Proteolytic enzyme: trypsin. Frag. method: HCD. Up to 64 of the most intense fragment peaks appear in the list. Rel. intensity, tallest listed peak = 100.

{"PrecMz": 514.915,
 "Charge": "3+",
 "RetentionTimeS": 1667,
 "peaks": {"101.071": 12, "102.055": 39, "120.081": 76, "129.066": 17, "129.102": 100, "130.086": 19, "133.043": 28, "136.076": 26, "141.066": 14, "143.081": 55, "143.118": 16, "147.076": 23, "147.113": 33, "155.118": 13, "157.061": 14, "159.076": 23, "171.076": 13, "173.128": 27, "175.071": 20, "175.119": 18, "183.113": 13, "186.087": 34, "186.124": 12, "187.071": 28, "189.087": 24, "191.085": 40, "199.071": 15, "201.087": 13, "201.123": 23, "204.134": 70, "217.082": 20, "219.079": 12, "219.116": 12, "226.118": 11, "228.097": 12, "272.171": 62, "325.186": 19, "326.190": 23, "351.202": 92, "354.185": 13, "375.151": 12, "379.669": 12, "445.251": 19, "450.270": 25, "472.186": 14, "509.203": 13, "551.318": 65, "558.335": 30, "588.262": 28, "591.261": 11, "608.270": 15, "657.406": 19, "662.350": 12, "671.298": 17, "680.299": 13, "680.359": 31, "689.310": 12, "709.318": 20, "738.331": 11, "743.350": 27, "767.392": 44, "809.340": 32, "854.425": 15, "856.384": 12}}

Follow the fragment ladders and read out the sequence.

The neutral mass calculated from the precursor m/z 514.915 and charge 3+ is 1541.723 Da.

The y series goes from the C-terminus, and its starting value is water plus a proton (19.018):
y1 147.113: +128.095 = K
y2 204.134: +57.021 = G
y3 351.202: +147.068 = F
y4 450.270: +99.068 = V
y5 551.318: +101.048 = T
y6 680.359: +129.041 = E
y7 767.392: +87.033 = S
y8 854.425: +87.033 = S
Mass difference, last y ion to MH+: 688.31 = a gap that this step does not resolve

b ions, from the N-terminus, starting at a proton (1.007):
b ion 187.071: +186.064 = a gap that may be W, or A + D, or E + G (this step gives no order)
b ion 588.262: +401.191 = a gap that this step does not resolve
b ion 689.310: +101.048 = T

From these steps alone: [186.064 Da][401.191 Da]TSSETVFGK.

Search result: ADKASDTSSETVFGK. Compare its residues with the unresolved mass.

Gap 186.064 -> AD (186.064)
Gap 401.191 -> KASD (401.191)
Calculated mass 1541.721 Da; observed 1541.723 Da.

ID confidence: high
Explained peaks: [(147.113, "y1+"), (204.134, "y2+"), (351.202, "y3+"), (450.270, "y4+"), (551.318, "y5+"), (680.359, "y6+"), (767.392, "y7+"), (854.425, "y8+"), (187.071, "b2+"), (588.262, "b6+"), (689.310, "b7+"), (129.102, "y1-H2O+"), (130.086, "y1-NH3+"), (186.124, "y2-H2O+"), (662.350, "y6-H2O+"), (671.298, "b7-H2O+"), (379.669, "b8-H2O++"), (159.076, "a2+"), (375.151, "internal ASDT"), (102.055, "imm(E)"), (120.081, "imm(F)")]